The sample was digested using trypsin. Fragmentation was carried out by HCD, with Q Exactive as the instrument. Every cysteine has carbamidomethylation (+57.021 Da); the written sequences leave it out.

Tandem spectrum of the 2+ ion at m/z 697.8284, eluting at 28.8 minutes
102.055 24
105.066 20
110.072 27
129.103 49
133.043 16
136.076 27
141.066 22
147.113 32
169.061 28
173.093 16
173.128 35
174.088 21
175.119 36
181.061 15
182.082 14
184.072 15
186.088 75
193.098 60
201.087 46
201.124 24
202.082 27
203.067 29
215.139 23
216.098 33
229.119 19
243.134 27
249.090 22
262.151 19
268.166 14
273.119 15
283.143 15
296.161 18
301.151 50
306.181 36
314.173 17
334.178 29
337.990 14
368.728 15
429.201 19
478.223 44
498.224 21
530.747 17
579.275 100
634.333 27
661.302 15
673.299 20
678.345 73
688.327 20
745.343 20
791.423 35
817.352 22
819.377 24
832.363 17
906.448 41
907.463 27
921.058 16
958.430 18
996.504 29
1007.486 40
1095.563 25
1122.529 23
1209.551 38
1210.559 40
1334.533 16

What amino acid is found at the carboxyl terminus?
R = arginine.

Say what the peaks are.
175.119 is y1 | 262.151 is y2 | 478.223 is y4 | 579.275 is y5 | 678.345 is y6 | 791.423 is y7 | 906.448 is y8 | 1007.486 is y9 | 1122.529 is y10 | 1209.551 is y11 | 186.088 is b2 | 273.119 is b3 | 661.302 is y6-NH3 | 169.061 is b2-NH3 | 102.055 is immonium E | 1210.559 is y11 13C

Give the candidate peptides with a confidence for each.
* ANSDTDLVTSESR, probability 99%